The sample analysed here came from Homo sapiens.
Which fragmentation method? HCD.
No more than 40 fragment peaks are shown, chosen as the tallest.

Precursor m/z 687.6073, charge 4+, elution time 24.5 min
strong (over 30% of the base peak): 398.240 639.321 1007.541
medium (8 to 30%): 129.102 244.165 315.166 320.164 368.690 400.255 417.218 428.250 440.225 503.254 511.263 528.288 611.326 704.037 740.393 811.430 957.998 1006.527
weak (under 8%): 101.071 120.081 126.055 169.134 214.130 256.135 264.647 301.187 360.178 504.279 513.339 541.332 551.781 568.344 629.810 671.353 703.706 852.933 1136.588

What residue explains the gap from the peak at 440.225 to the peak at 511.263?
Subtraction gives 71.038, which matches the residue mass of alanine (A) (71.037).

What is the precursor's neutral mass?
Subtract 1.00728 from the m/z and multiply the result by 4: 2746.400 Da.

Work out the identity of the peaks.
244.17: y2 +PK, 301.19: y3 +G, 398.24: y4 +P, 568.34: y6 +AV, 740.39: y8 +GD, 811.43: y9 +A, 504.28: y11(2+) +PV, 1136.59: y12 +E, 852.93: y17(2+), 958.00: y19(2+) +PL, 1006.53: y20(2+) +P, 671.35: y20(3+), 703.71: y21(3+) +P, 214.13: b2 +GR, 440.23: b4 +PE, 511.26: b5 +A, 256.14: b5(2+), 639.32: b6 +Q, 320.16: b6(2+), 368.69: b7(2+) +P, 417.22: b8(2+) +P, 129.10: y1-18, 360.18: b7-17(2+), 611.33: a6, 101.07: imm(Q), 704.04: y21(3+) 13C

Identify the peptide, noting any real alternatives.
{"GRPEAQPPPLSSEHKEPVAGDAVPGPK": 0.99}

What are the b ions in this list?
b2, b4, b5, b6, b7 and b8.

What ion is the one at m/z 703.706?
Ion: y21(3+). m/z: 703.706. Corresponds to the last 21 residues (PPPLSSEHKEPVAGDAVPGPK), charge 3+.

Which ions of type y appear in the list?
y2, y3, y4, y6, y8, y9, y11, y12, y17, y19, y20 and y21.